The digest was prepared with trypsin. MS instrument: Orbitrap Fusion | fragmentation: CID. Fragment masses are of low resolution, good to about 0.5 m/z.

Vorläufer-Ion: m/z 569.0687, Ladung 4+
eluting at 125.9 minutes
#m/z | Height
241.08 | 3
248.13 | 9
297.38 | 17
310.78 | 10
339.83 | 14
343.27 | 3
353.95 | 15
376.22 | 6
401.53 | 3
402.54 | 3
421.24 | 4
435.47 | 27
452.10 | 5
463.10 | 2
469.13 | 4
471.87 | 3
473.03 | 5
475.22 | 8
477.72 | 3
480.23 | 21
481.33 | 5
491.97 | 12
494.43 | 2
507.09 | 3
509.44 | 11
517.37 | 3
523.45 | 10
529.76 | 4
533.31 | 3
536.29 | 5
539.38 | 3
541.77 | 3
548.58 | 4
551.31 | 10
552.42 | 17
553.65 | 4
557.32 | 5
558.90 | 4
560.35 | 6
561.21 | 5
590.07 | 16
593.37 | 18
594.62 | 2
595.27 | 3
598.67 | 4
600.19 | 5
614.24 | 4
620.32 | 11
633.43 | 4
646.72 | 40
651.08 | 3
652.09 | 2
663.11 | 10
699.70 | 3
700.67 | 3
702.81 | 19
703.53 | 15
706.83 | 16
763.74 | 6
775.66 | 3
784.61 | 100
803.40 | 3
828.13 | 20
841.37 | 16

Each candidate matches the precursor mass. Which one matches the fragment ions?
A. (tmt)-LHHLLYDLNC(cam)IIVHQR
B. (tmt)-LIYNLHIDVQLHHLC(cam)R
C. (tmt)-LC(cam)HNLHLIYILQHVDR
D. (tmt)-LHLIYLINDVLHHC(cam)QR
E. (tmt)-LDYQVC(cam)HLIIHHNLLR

Choice D, (tmt)-LHLIYLINDVLHHC(cam)QR. b and y ions matched to peaks: 11 for A, 8 for B, 6 for C, 25 for D and 10 for E.

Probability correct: 99%
Peak annotations: b3^2+ = 297.38, b1 = 343.27, b4^2+ = 353.95, b5^2+ = 435.47, y3 = 463.10, b2 = 480.23, b2 isotope = 481.33, b6^2+ = 491.97, y12^3+ = 523.45, y9^2+ = 590.07, b3 = 593.37, y4 = 600.19, y10^2+ = 646.72, b9^2+ = 663.11, y11^2+ = 702.81, y12^2+ = 784.61